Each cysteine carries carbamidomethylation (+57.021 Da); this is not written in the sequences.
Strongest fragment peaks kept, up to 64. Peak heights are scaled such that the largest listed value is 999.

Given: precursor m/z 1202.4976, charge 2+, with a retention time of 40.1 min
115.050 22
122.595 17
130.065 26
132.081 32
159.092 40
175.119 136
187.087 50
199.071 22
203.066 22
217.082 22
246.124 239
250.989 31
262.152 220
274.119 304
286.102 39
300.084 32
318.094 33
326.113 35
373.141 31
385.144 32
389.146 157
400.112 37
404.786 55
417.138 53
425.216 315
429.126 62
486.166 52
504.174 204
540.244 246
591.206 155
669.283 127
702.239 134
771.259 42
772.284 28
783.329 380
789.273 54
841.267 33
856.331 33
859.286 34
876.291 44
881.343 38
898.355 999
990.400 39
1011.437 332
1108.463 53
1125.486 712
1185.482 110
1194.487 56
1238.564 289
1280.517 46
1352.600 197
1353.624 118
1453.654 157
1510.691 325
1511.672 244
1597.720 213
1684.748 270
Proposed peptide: SWDDSESSGTNLNIDNEDYSR
ID confidence: 99%
Modifications: none
Formula: C97H142N28O44
Theoretical neutral mass: 2402.9735 Da
Mass error: +3.0 ppm
Matched intensity: 83%
Source protein: E3 ubiquitin-protein ligase Praja-1 (PJA1, Q8NG27)
Observed mass: 2402.981 Da
Residues the ladder does not order: S1-W2
Annotated peaks:
y1	175.119
y2	262.152
y3	425.216
y4	540.244
y5	669.283
y6	783.329
y7	898.355
y8	1011.437
y9	1125.486
y10	1238.564
y11	1352.600
y12	1453.654
y13	1510.691
y14	1597.720
y15	1684.748
b2	274.119
b3	389.146
b4	504.174
b5	591.206
y9-NH3	1108.463
b4-H2O	486.166
b6-H2O	702.239
b7-H2O	789.273
b8-H2O	876.291
a2	246.124
int(SE-H2O)	199.071
int(DS)	203.066
int(SE)	217.082
int(DDS-H2O)	300.084
int(DDS)	318.094
int(WDD)	417.138
immonium W	159.092

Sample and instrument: This one is from Homo sapiens. Enzyme used for proteolysis: trypsin. Fragmentation technique: HCD.